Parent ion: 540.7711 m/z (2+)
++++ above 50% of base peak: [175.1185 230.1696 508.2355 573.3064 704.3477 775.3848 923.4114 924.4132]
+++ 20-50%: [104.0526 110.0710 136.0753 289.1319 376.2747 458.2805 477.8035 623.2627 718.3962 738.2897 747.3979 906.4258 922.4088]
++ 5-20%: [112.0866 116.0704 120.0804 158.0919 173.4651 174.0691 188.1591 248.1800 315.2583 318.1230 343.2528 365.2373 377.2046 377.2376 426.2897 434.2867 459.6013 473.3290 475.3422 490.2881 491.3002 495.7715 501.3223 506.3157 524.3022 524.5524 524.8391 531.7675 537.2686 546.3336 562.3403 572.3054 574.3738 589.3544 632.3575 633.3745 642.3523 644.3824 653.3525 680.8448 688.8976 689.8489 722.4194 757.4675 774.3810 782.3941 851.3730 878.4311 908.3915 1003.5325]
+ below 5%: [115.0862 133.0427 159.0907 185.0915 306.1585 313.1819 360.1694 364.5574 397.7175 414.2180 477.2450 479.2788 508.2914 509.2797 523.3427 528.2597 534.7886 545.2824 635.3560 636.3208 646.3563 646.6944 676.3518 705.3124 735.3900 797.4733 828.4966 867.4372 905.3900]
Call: [TMT6plex]-LDDMAMR (99%)
Modified residues: a TMT 6/10/11-plex tag on the N-terminus | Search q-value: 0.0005 | Protein: Beta-glucosidase cel3A (CTHT_0022080, G0S404) | Location: 301-307 | Protein's organism: Chaetomium thermophilum | Order not fixed by the main ion series: none
Ion assignments: 175.1185 y1, 306.1585 y2, 508.2355 y4, 623.2627 y5, 738.2897 y6, 343.2528 b1, 458.2805 b2, 573.3064 b3, 704.3477 b4, 775.3848 b5, 906.4258 b6, 158.0919 y1-NH3, 289.1319 y2-NH3, 360.1694 y3-NH3, 315.2583 a1, 676.3518 a4, 878.4311 a6, 531.7675 precursor-H2O++, 104.0526 imm M, 112.0866 imm R-NH3, 230.1696 intact tag

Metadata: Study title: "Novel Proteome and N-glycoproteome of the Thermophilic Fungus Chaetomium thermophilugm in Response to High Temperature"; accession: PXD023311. Organism: Thermochaetoides thermophila. Sample details: strain: CGMCC 3.17990; material: mycelium; medium: CCM medium; time: 3 days growth; temperature: 30, 50 and 55 °C mixed in one TMT set; fraction: 12. Proteins were digested with trypsin. The spectra come from Q Exactive Plus, and fragmentation was by HCD.